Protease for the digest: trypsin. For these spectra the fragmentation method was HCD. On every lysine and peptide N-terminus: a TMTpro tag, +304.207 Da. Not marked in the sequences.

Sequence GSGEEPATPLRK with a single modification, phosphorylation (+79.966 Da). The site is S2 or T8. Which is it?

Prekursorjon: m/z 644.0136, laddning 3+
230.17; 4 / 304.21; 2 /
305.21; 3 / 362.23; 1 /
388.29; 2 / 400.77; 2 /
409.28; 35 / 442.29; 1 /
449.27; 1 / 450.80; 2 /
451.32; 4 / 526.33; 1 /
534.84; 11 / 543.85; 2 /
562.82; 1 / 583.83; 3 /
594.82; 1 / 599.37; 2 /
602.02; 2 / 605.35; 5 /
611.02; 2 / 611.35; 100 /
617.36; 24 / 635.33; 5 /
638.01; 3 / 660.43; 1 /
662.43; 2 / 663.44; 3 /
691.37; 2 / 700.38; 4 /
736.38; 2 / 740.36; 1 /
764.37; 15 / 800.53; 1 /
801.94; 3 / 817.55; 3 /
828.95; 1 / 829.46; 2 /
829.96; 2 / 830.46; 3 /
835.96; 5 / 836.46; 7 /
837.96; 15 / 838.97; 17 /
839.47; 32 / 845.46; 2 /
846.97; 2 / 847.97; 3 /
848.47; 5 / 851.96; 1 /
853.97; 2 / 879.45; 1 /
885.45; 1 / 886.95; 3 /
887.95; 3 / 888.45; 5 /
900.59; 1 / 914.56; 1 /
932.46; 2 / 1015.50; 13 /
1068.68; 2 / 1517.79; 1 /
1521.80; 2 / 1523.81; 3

The answer is T8, corresponding to GSGEEPAT(ph)PLRK. There is a fit between y7++ at 583.83, b4+ at 635.33 and b5+ at 764.37 and T8, and none between y7++ at 583.83, b4+ at 635.33 and b5+ at 764.37 and S2.

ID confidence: firm, 99%
Ions assigned: y2++ = 304.21, whole tag = 305.21, b1+ = 362.23, y4-NH3++ = 400.77, y4++ = 409.28, b2+ = 449.27, y5-H3PO4++ = 450.80, y1+ = 451.32, y7-H3PO4++ = 534.84, y7++ = 583.83, y8-H3PO4++ = 599.37, parent-H3PO4+++ = 611.35, b4+ = 635.33, parent-H2O+++ = 638.01, b11-H3PO4++ = 691.37, a5+ = 736.38, b11++ = 740.36, b5+ = 764.37, y4-NH3+ = 800.53, y4+ = 817.55, y5-H3PO4+ = 900.59, b7+ = 932.46, b8-H3PO4+ = 1015.50, y7-H3PO4+ = 1068.68